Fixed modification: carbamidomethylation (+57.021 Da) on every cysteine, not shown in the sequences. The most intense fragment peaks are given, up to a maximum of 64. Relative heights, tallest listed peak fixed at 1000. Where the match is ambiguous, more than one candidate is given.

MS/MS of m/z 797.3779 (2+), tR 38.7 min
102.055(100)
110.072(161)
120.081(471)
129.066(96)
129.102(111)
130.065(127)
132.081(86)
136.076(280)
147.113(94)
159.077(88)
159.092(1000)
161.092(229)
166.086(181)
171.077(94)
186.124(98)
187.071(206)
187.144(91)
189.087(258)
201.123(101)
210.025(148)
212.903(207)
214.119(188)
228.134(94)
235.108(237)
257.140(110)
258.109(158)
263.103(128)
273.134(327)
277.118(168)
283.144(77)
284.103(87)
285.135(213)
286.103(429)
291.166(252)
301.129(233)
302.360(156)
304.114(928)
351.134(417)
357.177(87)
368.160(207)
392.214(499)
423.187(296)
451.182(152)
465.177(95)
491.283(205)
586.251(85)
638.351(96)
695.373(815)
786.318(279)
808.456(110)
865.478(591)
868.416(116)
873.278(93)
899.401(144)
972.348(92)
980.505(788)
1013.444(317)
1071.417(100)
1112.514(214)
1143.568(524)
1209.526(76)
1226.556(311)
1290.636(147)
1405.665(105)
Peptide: TSDFYDGIGFVTGSK
Confidence: confident, 99%
Modifications: none | Share of listed intensity explained: 54% | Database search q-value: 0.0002 | Protein: Major outer membrane protein (lpg2961, Q5ZRC1) | Residues: 208-222 | Precursor neutral mass: 1592.741 Da | Cleavage: one end was not made by the enzyme | Order not fixed by the main ion series: T1-S2, G13-S14
Identified fragments: y1 at 147.113 | y3 at 291.166 | y4 at 392.214 | y5 at 491.283 | y6 at 638.351 | y7 at 695.373 | y8 at 808.456 | y9 at 865.478 | y10 at 980.505 | y11 at 1143.568 | y12 at 1290.636 | y13 at 1405.665 | b2 at 189.087 | b3 at 304.114 | b4 at 451.182 | y1-H2O at 129.102 | b2-H2O at 171.077 | b3-H2O at 286.103 | a2 at 161.092 | a4 at 423.187 | internal TG at 159.077 | internal VT at 201.123 | internal GIG at 228.134 | internal DF-CO at 235.108 | internal DF at 263.103 | F immonium at 120.081 | Y immonium at 136.076

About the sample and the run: Biological source: Legionella pneumophila. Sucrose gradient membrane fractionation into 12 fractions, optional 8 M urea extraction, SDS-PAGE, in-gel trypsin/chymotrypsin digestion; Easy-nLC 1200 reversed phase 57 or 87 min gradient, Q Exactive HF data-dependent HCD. The sample was digested using trypsin. Acquired with HCD fragmentation.